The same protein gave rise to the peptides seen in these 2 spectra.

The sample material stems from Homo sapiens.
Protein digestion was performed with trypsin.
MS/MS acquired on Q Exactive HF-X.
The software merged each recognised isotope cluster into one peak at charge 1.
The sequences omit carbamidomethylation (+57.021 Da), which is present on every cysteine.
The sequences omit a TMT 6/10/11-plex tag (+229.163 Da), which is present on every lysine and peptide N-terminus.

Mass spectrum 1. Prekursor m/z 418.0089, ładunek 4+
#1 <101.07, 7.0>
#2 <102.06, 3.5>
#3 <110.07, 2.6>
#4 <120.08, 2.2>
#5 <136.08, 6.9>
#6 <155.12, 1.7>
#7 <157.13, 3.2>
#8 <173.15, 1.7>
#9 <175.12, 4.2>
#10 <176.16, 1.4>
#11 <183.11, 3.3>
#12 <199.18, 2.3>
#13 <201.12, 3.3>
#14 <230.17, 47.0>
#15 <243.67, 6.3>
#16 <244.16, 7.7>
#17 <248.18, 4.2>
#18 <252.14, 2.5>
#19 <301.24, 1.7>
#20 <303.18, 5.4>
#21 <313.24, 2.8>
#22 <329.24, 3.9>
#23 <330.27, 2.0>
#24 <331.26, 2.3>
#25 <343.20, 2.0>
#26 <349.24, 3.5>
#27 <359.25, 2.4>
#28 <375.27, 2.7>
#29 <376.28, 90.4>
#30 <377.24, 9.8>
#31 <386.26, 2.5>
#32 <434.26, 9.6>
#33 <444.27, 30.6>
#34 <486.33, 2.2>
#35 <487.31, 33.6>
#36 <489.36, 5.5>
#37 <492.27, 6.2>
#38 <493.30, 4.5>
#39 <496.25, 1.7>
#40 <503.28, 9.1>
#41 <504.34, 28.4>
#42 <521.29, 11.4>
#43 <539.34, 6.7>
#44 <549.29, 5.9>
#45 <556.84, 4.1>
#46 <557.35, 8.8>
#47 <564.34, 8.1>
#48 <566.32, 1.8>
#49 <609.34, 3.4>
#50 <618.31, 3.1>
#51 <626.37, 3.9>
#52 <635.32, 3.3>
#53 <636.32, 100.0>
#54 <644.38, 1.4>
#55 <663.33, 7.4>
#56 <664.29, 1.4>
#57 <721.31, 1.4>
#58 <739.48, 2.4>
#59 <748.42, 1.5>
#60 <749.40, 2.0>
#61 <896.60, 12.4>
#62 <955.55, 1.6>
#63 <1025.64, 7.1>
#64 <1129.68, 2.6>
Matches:
* VDLSEKYK, very strong, 99%
Interpreted peaks: 376.28: y1; 539.34: y2; 896.60: y3; 1025.64: y4; 556.84: y5(2+); 329.24: b1; 444.27: b2; 557.35: b3; 644.38: b4; 359.25: y1-NH3; 626.37: b4-H2O; 301.24: a1; 102.06: imm E; 136.08: imm Y; 230.17: cleaved tag

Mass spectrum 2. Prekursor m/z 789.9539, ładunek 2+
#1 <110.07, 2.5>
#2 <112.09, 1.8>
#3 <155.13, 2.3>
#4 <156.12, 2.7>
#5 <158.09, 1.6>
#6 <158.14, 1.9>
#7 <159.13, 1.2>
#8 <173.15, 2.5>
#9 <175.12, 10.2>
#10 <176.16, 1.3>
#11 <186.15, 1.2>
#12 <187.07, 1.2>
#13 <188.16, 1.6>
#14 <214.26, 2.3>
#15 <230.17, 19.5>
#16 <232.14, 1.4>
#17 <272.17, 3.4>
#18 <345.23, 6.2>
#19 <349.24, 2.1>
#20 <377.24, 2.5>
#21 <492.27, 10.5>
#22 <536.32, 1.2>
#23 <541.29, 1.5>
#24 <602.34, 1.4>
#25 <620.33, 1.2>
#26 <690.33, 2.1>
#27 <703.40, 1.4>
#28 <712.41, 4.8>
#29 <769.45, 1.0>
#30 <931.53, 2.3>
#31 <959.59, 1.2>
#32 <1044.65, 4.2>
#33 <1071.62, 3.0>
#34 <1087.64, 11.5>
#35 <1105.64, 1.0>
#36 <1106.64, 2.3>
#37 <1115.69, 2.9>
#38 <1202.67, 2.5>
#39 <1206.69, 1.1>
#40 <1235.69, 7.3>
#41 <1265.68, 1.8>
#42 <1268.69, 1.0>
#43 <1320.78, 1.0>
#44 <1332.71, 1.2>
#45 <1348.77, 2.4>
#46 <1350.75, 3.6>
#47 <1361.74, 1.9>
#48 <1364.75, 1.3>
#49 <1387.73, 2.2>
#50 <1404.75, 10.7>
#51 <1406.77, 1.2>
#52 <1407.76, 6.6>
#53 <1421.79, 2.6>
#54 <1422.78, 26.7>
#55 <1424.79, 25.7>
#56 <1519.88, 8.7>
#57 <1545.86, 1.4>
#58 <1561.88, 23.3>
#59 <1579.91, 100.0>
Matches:
* FDQKQELGR, very strong, 99%
Interpreted peaks: 175.12: y1; 232.14: y2; 345.23: y3; 959.59: y6; 1087.64: y7; 1202.67: y8; 377.24: b1; 492.27: b2; 620.33: b3; 1105.64: b5; 158.09: y1-NH3; 349.24: a1; 112.09: imm R-NH3; 230.17: cleaved tag

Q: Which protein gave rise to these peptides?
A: Matrin-3 (MATR3, P43243).

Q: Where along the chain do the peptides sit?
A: FDQKQELGR (488-496), VDLSEKYK (566-573).

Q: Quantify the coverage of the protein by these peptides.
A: The sequence coverage is 17 of 847 residues, equal to 2%.